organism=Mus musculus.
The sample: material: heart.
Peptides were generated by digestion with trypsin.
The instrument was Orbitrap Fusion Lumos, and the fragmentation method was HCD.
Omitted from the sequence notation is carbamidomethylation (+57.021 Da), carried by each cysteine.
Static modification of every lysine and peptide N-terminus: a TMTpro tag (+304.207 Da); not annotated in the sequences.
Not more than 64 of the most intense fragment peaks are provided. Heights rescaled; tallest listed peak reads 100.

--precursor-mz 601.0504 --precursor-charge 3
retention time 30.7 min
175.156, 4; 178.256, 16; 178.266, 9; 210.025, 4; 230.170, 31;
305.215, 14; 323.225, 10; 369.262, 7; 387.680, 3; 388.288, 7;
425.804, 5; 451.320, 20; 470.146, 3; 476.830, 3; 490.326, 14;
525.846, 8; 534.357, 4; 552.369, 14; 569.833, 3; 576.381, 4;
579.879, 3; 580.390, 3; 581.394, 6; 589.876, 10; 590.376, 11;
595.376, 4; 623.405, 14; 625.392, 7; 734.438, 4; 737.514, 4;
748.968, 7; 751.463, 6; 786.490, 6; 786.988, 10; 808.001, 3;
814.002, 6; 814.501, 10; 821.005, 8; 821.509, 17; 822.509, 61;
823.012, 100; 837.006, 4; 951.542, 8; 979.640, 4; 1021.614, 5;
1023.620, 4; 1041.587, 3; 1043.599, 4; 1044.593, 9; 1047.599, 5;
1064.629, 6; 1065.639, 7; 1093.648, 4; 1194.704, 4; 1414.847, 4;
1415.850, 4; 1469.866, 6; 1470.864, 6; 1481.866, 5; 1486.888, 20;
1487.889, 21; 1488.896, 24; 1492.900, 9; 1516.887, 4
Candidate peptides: {"KLEAQATK": "99%"}
Modified residues: only the fixed ones
Precursor mass error: +0.2 ppm
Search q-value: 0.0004
Protein match: Synemin (Synm, Q70IV5)
Position in protein: 500-507
Peak labels:
305.215  intact tag
369.262  b1++
425.804  b2++
451.320  y1+
490.326  b3++
525.846  b4++
534.357  y2-H2O+
552.369  y2+
589.876  b5++
590.376  b5++ 13C
595.376  p-NH3+++
623.405  y3+
625.392  b6++
734.438  y4-NH3+
737.514  b1+
751.463  y4+
822.509  y5+
951.542  y6+
979.640  b3+
1047.599  y7-NH3+
1064.629  y7+
1065.639  y7+ 13C